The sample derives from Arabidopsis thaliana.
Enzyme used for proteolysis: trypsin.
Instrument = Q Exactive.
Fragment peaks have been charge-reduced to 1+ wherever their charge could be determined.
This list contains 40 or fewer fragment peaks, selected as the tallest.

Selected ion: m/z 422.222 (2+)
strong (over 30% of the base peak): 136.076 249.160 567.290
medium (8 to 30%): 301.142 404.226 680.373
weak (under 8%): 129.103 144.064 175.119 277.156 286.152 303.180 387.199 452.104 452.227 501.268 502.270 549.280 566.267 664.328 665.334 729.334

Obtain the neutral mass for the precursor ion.
M = (m/z − 1.00728) × 2 = 842.429 Da.

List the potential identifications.
YLYATGR
Reliability: 0.95

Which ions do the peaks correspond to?
567.290 [y5], 136.076 [immonium Y], 249.160 [a2], 680.373 [y6], 404.226 [y4], 277.156 [b2], 175.119 [y1], 549.280 [y5-H2O], 387.199 [y4-NH3]

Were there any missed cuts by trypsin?
None present.